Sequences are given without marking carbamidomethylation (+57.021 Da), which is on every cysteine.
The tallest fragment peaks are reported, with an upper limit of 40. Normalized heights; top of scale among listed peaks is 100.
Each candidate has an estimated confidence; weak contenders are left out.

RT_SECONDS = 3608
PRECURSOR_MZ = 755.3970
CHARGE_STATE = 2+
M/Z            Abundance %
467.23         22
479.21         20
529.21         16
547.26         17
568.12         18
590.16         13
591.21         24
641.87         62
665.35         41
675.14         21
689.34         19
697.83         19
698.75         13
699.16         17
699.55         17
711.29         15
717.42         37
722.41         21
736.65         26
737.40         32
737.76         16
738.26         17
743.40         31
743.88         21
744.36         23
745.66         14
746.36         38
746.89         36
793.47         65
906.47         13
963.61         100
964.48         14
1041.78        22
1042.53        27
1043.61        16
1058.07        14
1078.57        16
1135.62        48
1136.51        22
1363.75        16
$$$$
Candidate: GGLFGDGIKWNFAK
Confidence: 0.99
Modified residues: none; Calculated mass: 1508.7776 Da; Explained intensity: 52%
Identified fragments: 479.21: y4+; 529.21: b6-H2O+; 547.26: b6+; 641.87: y11++; 665.35: y5+; 689.34: a8+ or y12-H2O++; 717.42: b8+; 746.36: precursor-H2O++; 793.47: y6+; 906.47: y7+; 963.61: y8+; 964.48: y8+ isotope; 1078.57: y9+; 1135.62: y10+; 1136.51: y10+ isotope; 1363.75: b13+

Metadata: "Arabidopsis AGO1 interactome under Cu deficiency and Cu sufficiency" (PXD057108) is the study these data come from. The biological source of the sample is Arabidopsis thaliana. Protease: trypsin. The instrument was Orbitrap Fusion, and the fragmentation method was CID. Fragment tolerance: 0.5 m/z.